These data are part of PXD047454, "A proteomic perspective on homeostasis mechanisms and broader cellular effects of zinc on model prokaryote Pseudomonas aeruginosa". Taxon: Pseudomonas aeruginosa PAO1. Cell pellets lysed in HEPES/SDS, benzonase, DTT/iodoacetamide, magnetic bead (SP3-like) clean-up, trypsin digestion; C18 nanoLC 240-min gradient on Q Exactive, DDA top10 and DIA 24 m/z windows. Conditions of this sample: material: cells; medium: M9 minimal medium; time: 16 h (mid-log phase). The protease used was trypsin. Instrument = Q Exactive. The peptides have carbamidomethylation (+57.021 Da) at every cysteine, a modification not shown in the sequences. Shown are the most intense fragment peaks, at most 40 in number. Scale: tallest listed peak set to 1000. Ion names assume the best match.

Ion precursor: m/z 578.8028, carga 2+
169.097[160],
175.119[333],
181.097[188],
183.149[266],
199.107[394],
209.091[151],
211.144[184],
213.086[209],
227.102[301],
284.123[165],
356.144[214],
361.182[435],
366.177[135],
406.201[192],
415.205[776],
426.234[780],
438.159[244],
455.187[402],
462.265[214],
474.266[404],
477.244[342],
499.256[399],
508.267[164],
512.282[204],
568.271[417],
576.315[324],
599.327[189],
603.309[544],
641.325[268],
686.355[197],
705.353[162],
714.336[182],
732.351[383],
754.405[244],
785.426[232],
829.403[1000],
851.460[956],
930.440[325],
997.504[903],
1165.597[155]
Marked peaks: 366.18 -> int. EHV; 426.23 -> y7 2+; 477.24 -> int. PLEH; 499.26 -> y8-NH3 2+; 512.28 -> y4; 576.32 -> int. PLEHV; 641.33 -> y5; 705.35 -> int. PLEHVE; 754.41 -> y6; 851.46 -> y7; 997.50 -> y8-NH3
Likeliest peptide: AAYPLEHVEK - 90%
Modified residues: none; Formula: C53H81N13O16; Monoisotopic mass: 1155.5924 Da; Bonds covered: 4 of 9; Protein match: Phosphoenolpyruvate carboxykinase (ATP) (pckA, Q9HTZ7); Organism: Pseudomonas aeruginosa; Precursor neutral mass: 1155.591 Da; Stretches of unproven order: A1-Y3, H7-K10
Further peaks fit a co-eluting peptide: LPADGNPAPDVSHSTVR/3 at m/z 578.29, with 175.12 -> y1; 211.14 -> b2; 462.27 -> y4; 568.27 -> b6; 599.33 -> y5; 686.36 -> y6; 785.43 -> y7; 1165.60 -> y11